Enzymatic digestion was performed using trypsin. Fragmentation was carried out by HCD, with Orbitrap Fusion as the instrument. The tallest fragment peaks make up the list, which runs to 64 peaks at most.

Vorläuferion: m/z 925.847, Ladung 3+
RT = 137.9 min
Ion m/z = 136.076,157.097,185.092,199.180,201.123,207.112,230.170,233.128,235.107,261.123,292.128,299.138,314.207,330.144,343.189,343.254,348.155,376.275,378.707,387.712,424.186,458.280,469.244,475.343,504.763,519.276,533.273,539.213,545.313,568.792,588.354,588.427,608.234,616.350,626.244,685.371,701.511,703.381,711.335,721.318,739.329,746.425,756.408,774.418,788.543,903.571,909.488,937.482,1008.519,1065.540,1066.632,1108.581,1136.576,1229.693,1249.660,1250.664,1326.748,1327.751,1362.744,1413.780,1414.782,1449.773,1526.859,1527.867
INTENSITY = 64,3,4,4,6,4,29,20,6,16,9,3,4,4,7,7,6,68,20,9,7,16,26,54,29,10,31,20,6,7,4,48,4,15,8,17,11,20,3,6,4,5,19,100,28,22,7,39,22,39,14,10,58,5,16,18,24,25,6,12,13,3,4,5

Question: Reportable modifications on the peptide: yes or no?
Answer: Yes, the following: a TMT 6/10/11-plex tag on the N-terminus and a TMT 6/10/11-plex tag on K22.

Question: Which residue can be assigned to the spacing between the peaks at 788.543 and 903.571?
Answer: Difference 115.028, in line with aspartate (D) (residue mass 115.027).

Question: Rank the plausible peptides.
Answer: [TMT6plex]-LDSASAYAGAIISPYYDSLLVK[TMT6plex], probability 99%

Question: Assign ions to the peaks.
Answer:
imm(Y): 136.076
internal SP-CO: 157.097
internal SP: 185.092
internal IS: 201.123
internal AY-CO: 207.112
cleaved tag: 230.170
internal PY-CO: 233.128
internal AY: 235.107
internal PY: 261.123
internal YAG: 292.128
internal IIS: 314.207
internal SPY-H2O: 330.144
b1: 343.254
internal SPY: 348.155
y1: 376.275
internal PYY: 424.186
b2: 458.280
y2: 475.343
internal PYYD: 539.213
b3: 545.313
a4: 588.354
y3: 588.427
b4: 616.350
internal PYYDS: 626.244
b5-H2O: 685.371
y4: 701.511
b5: 703.381
internal PYYDSL: 739.329
a6: 746.425
b6-H2O: 756.408
b6: 774.418
y5: 788.543
y6: 903.571
a7: 909.488
b7: 937.482
b8: 1008.519
b9: 1065.540
y7: 1066.632
a10: 1108.581
b10: 1136.576
y8: 1229.693
b11: 1249.660
b11 M+1: 1250.664
y9: 1326.748
y9 M+1: 1327.751
b12: 1362.744
y10: 1413.780
y10 M+1: 1414.782
b13: 1449.773
y11: 1526.859
y11 M+1: 1527.867

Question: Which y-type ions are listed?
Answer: y1, y2, y3, y4, y5, y6, y7, y8, y9, y10 and y11.

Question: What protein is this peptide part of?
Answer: Pyruvate carboxylase (Pcb, Q0E9E2), residues 409 to 430.